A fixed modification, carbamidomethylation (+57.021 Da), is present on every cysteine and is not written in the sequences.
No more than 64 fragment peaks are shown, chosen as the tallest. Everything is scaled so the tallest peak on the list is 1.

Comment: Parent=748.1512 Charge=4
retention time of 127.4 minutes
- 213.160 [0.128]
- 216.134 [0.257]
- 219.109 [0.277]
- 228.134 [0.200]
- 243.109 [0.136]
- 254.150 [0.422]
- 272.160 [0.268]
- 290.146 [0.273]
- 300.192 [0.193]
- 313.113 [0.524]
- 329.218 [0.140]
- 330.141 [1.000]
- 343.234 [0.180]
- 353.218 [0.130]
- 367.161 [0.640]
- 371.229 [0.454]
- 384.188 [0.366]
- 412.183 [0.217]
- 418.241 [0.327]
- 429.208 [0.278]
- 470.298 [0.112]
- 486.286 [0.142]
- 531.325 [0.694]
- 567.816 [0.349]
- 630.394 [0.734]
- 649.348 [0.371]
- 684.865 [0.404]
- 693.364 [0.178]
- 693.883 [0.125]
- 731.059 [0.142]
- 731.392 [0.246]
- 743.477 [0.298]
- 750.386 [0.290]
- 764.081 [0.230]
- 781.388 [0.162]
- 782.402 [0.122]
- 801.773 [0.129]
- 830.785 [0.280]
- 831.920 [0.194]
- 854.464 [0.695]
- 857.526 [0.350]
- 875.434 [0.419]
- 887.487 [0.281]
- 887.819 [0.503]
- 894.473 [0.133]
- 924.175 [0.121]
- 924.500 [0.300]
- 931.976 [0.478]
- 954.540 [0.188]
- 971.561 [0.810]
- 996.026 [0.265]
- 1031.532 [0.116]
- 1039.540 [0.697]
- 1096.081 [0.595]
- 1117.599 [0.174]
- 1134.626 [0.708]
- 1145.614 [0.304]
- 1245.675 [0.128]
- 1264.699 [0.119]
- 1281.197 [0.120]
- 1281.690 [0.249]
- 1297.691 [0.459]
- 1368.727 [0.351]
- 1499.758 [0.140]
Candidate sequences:
* SNQVASLVISKLSYMAYYNNLVLKDR, secure, 99%
Modified residues: none; Elemental formula: C134H217N35O40S; Precursor mass error: +0.5 ppm; Matched intensity: 86%; Bonds covered: 22 of 25; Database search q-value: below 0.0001; Source protein: Vitellogenin (NEMVEDRAFT_v1g205229, A7S177); Protein positions: 666-691; Species: Nematostella vectensis
Matched peaks:
213.160  LV internal
216.134  SK internal
228.134  QV internal
243.109  NQ internal
254.150  ASL-H2O internal
272.160  ASL internal
290.146  y2
300.192  SLV internal
313.113  b3-NH3
329.218  ISK internal
330.141  b3
371.229  VASL internal
412.183  b4-NH3
418.241  y3
429.208  b4
486.286  y8++
531.325  y4
567.816  y9++
630.394  y5
649.348  y10++
684.865  y11++
693.364  y17+++
731.059  y18+++
731.392  y18+++ iso1
743.477  y6
750.386  y12++
764.081  y19+++
782.402  b8-NH3
801.773  y20+++
830.785  y21+++
831.920  y13++
854.464  y22+++
857.526  y7
875.434  y14++
887.487  y23+++
887.819  y23+++ iso1
931.976  y15++
954.540  y8-NH3
971.561  y8
996.026  y16++
1039.540  y17++
1096.081  y18++
1117.599  y9-NH3
1134.626  y9
1145.614  y19++
1245.675  y21++
1281.197  y22++
1281.690  y22++ iso1
1297.691  y10
1368.727  y11
1499.758  y12

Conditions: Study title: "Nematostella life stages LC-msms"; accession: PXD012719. The sample comes from Nematostella vectensis. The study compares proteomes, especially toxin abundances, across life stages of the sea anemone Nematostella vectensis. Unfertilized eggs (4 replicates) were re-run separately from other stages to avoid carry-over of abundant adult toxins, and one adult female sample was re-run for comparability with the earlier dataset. Protease used: trypsin. Instrument = Q Exactive; fragmentation = HCD.